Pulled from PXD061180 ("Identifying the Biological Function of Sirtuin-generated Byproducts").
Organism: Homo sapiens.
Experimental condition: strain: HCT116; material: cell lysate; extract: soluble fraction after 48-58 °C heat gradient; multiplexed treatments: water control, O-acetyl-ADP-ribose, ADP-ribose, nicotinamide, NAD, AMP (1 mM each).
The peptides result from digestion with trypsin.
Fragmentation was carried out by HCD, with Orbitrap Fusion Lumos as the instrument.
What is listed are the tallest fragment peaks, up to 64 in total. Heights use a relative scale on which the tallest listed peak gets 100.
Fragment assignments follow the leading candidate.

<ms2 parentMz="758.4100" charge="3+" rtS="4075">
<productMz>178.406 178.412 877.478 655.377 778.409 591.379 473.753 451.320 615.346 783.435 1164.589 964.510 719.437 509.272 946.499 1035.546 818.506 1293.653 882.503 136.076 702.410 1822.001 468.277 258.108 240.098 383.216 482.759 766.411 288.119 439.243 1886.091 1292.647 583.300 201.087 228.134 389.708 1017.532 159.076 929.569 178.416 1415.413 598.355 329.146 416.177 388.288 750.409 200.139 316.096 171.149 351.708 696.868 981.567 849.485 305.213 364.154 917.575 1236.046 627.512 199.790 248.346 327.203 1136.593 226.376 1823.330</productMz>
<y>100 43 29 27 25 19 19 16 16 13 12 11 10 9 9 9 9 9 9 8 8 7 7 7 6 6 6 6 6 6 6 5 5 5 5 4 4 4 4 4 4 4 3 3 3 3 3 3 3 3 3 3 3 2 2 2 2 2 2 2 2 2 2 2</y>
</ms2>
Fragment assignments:
- 451.320: y1
- 598.355: y2
- 655.377: y3
- 783.435: y4
- 882.503: y5
- 981.567: y6
- 468.277: b1
- 615.346: b2
- 778.409: b3
- 877.478: b4
- 964.510: b5
- 1035.546: b6
- 1164.589: b7
- 1292.647: b8
- 591.379: y3-CH4SO
- 719.437: y4-CH4SO
- 766.411: y4-NH3
- 818.506: y5-CH4SO
- 917.575: y6-CH4SO
- 946.499: b5-H2O
- 1017.532: b6-H2O
- 750.409: a3
- 849.485: a4
- 1136.593: a7
- 288.119: int. SAE
- 327.203: int. QVV
- 329.146: int. AEQ
- 416.177: int. SAEQ
- 136.076: Y immonium
- 305.213: tag ion
Candidate peptides: {"(tmtpro)-YFYVSAEQVVQGM(ox)K(tmtpro)": "near certain"}
PTMs: a TMTpro tag on the N-terminus, oxidation on M13 and a TMTpro tag on K14; Molecular formula: C92[13C]14H163N19[15N]4O29S; Monoisotopic mass: 2272.2059 Da; Error: +1.0 ppm; Intensity explained: 48%; Bonds covered: 13 of 13; Neutral mass: 2272.208 Da